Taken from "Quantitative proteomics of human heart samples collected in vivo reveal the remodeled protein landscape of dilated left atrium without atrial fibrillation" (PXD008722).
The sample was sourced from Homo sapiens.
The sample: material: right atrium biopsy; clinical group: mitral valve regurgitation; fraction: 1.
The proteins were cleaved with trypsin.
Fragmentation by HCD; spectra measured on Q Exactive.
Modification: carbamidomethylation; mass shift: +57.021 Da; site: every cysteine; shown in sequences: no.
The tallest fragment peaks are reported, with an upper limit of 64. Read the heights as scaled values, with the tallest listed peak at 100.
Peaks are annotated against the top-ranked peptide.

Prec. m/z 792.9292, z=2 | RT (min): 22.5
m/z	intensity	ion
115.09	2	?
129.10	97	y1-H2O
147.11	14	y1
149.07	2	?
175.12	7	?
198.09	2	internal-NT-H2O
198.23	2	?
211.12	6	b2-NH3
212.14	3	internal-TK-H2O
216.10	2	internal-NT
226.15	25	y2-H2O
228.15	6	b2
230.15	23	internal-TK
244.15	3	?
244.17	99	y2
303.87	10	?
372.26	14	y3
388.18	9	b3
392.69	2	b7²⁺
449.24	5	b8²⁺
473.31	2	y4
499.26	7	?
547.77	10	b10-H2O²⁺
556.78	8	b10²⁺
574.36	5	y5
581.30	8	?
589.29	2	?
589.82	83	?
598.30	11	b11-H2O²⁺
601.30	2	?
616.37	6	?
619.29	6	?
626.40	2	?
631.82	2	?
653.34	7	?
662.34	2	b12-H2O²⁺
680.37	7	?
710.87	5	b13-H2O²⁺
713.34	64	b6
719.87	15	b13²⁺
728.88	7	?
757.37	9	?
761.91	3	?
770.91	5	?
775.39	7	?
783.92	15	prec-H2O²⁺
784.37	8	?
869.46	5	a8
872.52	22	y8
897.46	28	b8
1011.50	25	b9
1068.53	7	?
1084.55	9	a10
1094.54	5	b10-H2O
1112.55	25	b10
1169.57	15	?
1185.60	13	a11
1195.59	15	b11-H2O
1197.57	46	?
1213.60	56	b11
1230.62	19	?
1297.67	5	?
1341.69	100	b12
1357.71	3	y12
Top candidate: ARCPLDALNTTKPK, almost certain
Modified residues: only the fixed ones
Theoretical neutral mass: 1583.8454 Da
Share of listed intensity explained: 72%
Bond coverage: 10 of 13
Source protein: 5'-AMP-activated protein kinase catalytic subunit alpha-2 (PRKAA2, P54646)
Position in protein: 380-393
Species: Homo sapiens